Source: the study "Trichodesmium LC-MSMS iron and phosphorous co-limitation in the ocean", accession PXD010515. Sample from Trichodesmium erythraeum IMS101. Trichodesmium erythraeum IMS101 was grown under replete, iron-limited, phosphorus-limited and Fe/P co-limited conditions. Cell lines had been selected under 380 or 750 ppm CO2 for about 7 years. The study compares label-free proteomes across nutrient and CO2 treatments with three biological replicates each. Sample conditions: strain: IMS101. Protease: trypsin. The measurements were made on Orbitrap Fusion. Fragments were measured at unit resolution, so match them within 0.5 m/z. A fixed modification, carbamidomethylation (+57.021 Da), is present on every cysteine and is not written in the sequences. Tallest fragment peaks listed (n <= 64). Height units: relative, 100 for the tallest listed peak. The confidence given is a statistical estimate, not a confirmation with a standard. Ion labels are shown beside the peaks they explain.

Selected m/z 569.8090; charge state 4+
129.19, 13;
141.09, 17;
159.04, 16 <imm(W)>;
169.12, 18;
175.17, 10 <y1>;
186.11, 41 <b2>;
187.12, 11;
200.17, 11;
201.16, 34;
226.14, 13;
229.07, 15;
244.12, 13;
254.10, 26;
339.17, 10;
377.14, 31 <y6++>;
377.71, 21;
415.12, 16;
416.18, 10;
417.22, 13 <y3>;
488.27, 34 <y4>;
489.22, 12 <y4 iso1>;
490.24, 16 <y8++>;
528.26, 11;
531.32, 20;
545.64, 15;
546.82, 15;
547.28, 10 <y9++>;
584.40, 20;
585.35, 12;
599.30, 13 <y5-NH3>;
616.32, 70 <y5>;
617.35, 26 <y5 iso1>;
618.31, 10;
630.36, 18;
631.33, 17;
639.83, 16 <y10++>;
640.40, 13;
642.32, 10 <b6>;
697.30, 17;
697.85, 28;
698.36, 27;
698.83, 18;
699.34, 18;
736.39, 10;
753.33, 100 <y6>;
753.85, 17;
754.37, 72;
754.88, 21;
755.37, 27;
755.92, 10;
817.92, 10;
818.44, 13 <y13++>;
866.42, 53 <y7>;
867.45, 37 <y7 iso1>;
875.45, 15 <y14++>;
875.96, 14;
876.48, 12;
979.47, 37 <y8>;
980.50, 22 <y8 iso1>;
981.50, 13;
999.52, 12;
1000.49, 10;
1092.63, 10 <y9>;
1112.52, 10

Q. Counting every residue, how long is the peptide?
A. It contains 19 residues.

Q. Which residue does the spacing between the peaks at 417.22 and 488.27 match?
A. A gap of 71.05 fits alanine (A), residue mass 71.04.

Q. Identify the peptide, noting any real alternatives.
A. ANIDIDKLDWLLLHQANQR
Assignment confidence: 99%
Close rivals: none found

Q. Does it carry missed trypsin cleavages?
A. Uncut after K7; total 1.